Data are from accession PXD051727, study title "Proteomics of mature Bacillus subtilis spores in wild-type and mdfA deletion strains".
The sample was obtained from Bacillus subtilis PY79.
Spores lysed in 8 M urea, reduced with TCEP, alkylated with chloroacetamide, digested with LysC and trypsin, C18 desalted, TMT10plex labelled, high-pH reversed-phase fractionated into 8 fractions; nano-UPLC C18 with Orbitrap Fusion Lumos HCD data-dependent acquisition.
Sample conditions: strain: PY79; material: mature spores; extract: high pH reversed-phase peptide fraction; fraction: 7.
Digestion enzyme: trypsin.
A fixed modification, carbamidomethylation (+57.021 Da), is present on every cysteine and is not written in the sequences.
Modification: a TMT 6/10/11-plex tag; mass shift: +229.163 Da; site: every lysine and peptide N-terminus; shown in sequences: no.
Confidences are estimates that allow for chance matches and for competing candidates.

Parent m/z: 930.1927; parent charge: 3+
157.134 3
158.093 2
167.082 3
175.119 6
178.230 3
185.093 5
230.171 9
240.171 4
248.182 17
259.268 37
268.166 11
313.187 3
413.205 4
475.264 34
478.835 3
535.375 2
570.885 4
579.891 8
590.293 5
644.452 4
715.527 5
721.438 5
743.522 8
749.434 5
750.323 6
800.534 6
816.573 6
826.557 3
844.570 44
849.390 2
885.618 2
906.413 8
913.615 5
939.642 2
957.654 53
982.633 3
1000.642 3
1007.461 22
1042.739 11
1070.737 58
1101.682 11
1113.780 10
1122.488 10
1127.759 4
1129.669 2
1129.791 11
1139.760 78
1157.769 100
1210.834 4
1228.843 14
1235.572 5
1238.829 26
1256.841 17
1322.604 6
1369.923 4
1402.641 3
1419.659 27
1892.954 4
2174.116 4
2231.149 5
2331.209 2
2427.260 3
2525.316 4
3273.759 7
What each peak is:
| m/z | ion |
|---|---|
| 175.12 | y1 +R |
| 475.26 | y4 +AQT |
| 590.29 | y5 +D |
| 750.32 | y6 +C |
| 849.39 | y7 +V |
| 906.41 | y8 +G |
| 1007.46 | y9 +T |
| 1122.49 | y10 +D |
| 1235.57 | y11 +I |
| 1322.60 | y12 +S |
| 1419.66 | y13 +P |
| 644.45 | b2 +GK |
| 743.52 | b3 +V |
| 844.57 | b4 +T |
| 957.65 | b5 +I |
| 1070.74 | b6 +I |
| 1157.77 | b7 +S |
| 1256.84 | b8 +V |
| 1369.92 | b9 +I |
| 158.09 | y1-NH3 |
| 1402.64 | y13-NH3 |
| 826.56 | b4-H2O |
| 939.64 | b5-H2O |
| 1139.76 | b7-H2O |
| 1238.83 | b8-H2O |
| 715.53 | a3 |
| 816.57 | a4 |
| 1042.74 | a6 |
| 1228.84 | a8 |
| 167.08 | int PS-H2O |
| 185.09 | int PS |
| 413.21 | int PSID |
| 230.17 | cleaved tag |
Peptide candidates:
1. GKVTIISVIPSIDTGVCDAQTR [high]
Modified residues: only the fixed ones
Molecular formula: C115[13C]8H212N30[15N]2O38S
Calculated monoisotopic mass: 2787.5570 Da
Precursor error: -0.3 ppm
Bond coverage: 18 of 21
Protein match: Thiol peroxidase (tpx, P80864)
Measured neutral mass: 2787.556 Da